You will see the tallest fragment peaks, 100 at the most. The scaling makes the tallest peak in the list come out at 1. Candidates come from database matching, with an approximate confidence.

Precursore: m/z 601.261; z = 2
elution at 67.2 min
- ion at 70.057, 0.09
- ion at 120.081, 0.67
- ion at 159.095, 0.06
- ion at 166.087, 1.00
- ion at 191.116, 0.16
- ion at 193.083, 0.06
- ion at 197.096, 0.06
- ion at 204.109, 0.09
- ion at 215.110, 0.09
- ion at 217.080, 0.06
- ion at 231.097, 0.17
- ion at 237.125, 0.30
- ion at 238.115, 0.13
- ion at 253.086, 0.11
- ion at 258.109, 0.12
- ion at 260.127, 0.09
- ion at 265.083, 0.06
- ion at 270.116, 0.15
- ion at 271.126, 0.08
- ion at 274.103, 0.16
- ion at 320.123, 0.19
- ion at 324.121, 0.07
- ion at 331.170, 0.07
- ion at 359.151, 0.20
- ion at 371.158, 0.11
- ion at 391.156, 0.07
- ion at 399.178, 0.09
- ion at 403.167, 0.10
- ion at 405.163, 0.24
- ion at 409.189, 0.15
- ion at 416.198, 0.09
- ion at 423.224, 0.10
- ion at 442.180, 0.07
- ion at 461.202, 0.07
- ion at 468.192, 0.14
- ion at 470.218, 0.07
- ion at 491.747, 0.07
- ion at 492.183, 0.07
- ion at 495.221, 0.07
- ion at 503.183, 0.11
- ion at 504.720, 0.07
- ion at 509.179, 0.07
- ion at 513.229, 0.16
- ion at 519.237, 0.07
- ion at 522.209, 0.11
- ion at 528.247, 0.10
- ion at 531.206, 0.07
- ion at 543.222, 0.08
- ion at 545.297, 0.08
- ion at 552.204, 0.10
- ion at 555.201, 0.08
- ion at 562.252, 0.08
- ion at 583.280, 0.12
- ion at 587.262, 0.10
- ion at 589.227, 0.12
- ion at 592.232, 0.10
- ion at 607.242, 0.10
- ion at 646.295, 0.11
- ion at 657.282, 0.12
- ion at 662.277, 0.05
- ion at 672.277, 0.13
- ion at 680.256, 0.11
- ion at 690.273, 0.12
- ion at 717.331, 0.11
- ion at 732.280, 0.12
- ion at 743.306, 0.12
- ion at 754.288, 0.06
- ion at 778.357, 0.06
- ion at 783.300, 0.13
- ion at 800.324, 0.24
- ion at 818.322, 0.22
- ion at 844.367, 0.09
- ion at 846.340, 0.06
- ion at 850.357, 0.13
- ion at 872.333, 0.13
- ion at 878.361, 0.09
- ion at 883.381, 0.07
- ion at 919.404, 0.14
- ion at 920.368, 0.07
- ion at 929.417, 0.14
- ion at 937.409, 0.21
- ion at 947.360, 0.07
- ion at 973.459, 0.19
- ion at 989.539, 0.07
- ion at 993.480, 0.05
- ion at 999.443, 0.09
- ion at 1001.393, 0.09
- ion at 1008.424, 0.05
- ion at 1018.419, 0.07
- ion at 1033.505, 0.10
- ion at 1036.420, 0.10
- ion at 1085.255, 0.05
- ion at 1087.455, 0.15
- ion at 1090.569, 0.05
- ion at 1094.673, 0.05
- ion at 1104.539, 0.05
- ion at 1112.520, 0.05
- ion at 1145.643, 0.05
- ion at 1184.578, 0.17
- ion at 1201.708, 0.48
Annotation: 120.081 (F immonium), 166.087 (y(1)), 231.097 (b(2)), 237.125 (y(2)), 274.103 (internal-TDG), 320.123 (internal-DGF), 359.151 (b(3)), 391.156 (internal-DGFA), 646.295 (b(5)), 657.282 (y(6)), 743.306 (b(6)-H2O), 800.324 (b(7)-H2O), 818.322 (b(7)), 1018.419 (b(9)-H2O), 1036.420 (b(9))
Call: TEQWTDGFAF
Estimated confidence: 99%
Modifications: none; Formula: C56H72N12O18; Theoretical neutral mass: 1200.5088 Da; Intensity explained: 30%; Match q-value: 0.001; Protein match: Serine/threonine-protein kinase tousled-like 1 (TLK1, Q9UKI8); Protein positions: 313-322; Taxon: Homo sapiens; Observed mass: 1200.507 Da; Order not shown by the fragments: T1-E2, D6-G7

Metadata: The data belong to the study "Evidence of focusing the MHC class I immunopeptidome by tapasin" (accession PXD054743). The sample was obtained from Homo sapiens. Experimental condition: strain: LCL 721.220; material: B-lymphoblast cell line; genotype: HLA-B*44:05 W147A mutant with tapasin; extract: MHC class I immunoaffinity purified peptides, acid eluted; fraction: 1. The analysis was done without digesting the sample with a protease. Acquired on TripleTOF 5600.